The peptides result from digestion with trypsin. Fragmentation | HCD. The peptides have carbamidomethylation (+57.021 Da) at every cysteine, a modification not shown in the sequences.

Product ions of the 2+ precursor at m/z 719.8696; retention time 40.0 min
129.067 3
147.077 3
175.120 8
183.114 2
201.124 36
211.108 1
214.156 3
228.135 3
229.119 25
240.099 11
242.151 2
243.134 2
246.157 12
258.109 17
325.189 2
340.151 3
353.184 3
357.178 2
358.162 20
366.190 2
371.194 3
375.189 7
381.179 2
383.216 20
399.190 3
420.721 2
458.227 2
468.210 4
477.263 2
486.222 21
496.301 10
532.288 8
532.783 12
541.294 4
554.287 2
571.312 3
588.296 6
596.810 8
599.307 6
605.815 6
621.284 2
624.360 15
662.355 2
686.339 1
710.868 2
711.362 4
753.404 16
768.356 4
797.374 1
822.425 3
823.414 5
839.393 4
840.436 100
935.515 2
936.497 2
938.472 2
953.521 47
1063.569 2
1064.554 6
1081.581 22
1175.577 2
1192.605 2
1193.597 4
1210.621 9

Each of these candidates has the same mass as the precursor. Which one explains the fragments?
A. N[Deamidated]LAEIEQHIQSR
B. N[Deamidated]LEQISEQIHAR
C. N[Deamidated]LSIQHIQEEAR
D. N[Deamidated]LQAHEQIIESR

Option B, N[Deamidated]LEQISEQIHAR. b and y ions matched: 5 for A, 20 for B, 9 for C and 6 for D.

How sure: 99%
Fragment annotation: y1 at 175.120 | a2 at 201.124 | b2-H2O at 211.108 | int QI-CO at 214.156 | b2 at 229.119 | int EQ-H2O at 240.099 | int QI at 242.151 | int LE at 243.134 | y2 at 246.157 | int EQ at 258.109 | b3-H2O at 340.151 | int LEQ-H2O at 353.184 | b3 at 358.162 | y3-NH3 at 366.190 | int LEQ at 371.194 | y3 at 383.216 | y7(2+) at 420.721 | a4 at 458.227 | b4-H2O at 468.210 | y8(2+) at 477.263 | b4 at 486.222 | y4 at 496.301 | y9-H2O(2+) at 532.288 | y9-NH3(2+) at 532.783 | y9(2+) at 541.294 | a5 at 571.312 | b10-H2O(2+) at 588.296 | y10-H2O(2+) at 596.810 | b5 at 599.307 | y10(2+) at 605.815 | y5 at 624.360 | y11(2+) at 662.355 | b6 at 686.339 | prec-H2O(2+) at 710.868 | prec-NH3(2+) at 711.362 | y6 at 753.404 | b7-H2O at 797.374 | y7-H2O at 822.425 | y7-NH3 at 823.414 | y7 at 840.436 | y8-H2O at 935.515 | y8-NH3 at 936.497 | y8 at 953.521 | y9-H2O at 1063.569 | y9-NH3 at 1064.554 | y9 at 1081.581 | b10-H2O at 1175.577 | y10-H2O at 1192.605 | y10 at 1210.621